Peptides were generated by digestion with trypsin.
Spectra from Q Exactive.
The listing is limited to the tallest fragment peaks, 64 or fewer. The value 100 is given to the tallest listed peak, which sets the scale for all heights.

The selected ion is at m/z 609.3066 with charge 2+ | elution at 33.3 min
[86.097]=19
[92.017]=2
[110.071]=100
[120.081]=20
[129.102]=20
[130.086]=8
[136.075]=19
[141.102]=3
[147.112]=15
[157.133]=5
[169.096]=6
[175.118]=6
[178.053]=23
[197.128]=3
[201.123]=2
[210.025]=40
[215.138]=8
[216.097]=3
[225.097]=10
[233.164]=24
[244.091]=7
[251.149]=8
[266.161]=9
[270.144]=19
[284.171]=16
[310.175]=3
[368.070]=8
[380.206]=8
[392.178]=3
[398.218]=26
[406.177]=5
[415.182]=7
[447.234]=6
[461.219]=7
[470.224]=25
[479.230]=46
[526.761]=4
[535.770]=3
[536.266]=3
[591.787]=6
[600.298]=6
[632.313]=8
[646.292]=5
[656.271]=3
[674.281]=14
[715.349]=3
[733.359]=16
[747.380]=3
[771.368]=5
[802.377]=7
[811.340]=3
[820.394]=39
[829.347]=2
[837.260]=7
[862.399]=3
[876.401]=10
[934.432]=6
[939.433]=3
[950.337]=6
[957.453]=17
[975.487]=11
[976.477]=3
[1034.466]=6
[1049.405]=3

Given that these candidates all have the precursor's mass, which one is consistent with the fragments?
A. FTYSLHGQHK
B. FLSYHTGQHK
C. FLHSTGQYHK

C, which is FLHSTGQYHK. Matched b and y ion counts: 4 for A, 6 for B and 11 for C.

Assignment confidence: 99%
Ion assignments: imm(H) 110.071 | y(8)^2 479.230 | y(7) 820.394 | b(3) 398.218 | y(8)-H2O^2 470.224 | a(2) 233.164 | y(1)-H2O 129.102 | imm(F) 120.081 | imm(Y) 136.075 | imm(L/I) 86.097 | y(8) 957.453 | y(6) 733.359 | y(2) 284.171 | y(1) 147.112 | int HS 225.097 | y(2)-H2O 266.161 | y(1)-NH3 130.086 | int LH 251.149 | y(5) 632.313 | b(3)-H2O 380.206 | y(7)-H2O 802.377 | y(3) 447.234 | prec-H2O^2 600.298 | b(8) 934.432 | y(9)-H2O^2 526.761 | y(6)-H2O 715.349 | y(9)^2 535.770 | y(8)-H2O 939.433